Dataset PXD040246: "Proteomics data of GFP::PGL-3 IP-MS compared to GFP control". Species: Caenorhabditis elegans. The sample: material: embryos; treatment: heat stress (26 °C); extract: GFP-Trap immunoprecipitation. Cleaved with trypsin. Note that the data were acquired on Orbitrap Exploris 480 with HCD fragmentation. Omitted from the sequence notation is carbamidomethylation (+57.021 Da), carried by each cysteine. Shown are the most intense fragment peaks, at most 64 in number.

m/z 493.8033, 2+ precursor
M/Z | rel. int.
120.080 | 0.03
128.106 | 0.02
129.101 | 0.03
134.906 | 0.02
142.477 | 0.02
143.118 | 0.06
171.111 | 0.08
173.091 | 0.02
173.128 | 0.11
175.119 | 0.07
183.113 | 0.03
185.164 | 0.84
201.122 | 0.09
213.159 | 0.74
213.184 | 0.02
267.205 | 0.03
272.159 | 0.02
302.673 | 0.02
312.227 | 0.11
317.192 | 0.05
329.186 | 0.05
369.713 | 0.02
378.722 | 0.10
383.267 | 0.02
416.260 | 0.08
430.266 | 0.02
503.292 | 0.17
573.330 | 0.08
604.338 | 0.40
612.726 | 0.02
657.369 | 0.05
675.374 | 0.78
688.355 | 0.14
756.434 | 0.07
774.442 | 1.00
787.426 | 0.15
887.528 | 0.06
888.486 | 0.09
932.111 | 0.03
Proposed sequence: VLVATSVAAR
Conf.: very high
Alternatives: none
Modifications: none
Molecular formula: C43H79N13O13
Precursor mass error: +0.0 ppm
Intensity explained: 84%
Measured neutral mass: 985.592 Da
Residues the ladder does not order: none
Peak identities: 175.119 [y1] | 317.192 [y3] | 416.260 [y4] | 503.292 [y5] | 604.338 [y6] | 302.673 [y6++] | 675.374 [y7] | 774.442 [y8] | 887.528 [y9] | 213.159 [b2] | 312.227 [b3] | 383.267 [b4] | 657.369 [y7-H2O] | 329.186 [y7-H2O++] | 756.434 [y8-H2O] | 378.722 [y8-H2O++] | 185.164 [a2] | 143.118 [internal-VA-CO] | 171.111 [internal-VA] | 173.091 [internal-AT] | 272.159 [internal-VAT]